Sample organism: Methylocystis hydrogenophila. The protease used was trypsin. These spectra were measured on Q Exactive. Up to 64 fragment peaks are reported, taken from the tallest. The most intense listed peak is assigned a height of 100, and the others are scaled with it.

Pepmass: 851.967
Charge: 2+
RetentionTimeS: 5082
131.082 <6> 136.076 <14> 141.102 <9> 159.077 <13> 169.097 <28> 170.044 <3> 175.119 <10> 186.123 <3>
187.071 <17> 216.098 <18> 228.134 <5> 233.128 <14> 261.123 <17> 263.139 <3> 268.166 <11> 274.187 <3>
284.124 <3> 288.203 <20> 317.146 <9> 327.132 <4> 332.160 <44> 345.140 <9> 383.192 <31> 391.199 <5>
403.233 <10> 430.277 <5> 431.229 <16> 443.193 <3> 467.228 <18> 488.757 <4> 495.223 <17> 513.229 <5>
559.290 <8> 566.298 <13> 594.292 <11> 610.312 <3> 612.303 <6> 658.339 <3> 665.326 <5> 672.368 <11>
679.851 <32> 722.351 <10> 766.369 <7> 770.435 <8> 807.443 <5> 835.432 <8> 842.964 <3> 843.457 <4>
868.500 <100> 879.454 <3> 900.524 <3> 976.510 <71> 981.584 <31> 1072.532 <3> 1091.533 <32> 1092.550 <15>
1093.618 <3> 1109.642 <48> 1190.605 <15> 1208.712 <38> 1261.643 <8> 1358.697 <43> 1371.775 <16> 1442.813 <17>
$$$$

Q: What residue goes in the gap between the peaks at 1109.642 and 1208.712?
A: Gap of 99.070 observed, consistent with residue mass 99.068 for valine (V).

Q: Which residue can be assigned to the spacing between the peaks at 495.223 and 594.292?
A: The gap equals 99.069 and corresponds to valine (V), which has a residue mass of 99.068.

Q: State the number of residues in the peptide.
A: Its length is 15 residues.

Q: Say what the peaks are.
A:
175.119,y_1
274.187,y_2
430.277,y_4
868.500,y_8
981.584,y_9
1109.642,y_10
1208.712,y_11
1371.775,y_12
1442.813,y_13
770.435,y_14 2+
261.123,b_2
332.160,b_3
495.223,b_4
594.292,b_5
722.351,b_6
835.432,b_7
233.128,a_2
467.228,a_4
566.298,a_5
807.443,a_7
842.964,parent-H2O 2+
843.457,parent-NH3 2+
141.102,int. PA-CO
169.097,int. PA
228.134,int. VQ
263.139,int. YV
391.199,int. YVQ
431.229,int. PAYV
559.290,int. PAYVQ
672.368,int. PAYVQL
136.076,Y immonium

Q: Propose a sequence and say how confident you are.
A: YPAYVQLPNNLGVVR
ID confidence: 99%
Alternative assignments: none in contention
Probable second peptide in the scan: SAGEPAVDPLTFDDLR (2+, m/z 851.92): b_2 159.077, b_3 216.098, y_2 288.203, b_4 345.140, y_3 403.233, b_6 513.229, b_7 612.303, y_5 665.326, y_6 766.369, y_7 879.454, y_8 976.510, y_9 1091.533, y_10 1190.605, y_11 1261.643, y_12 1358.697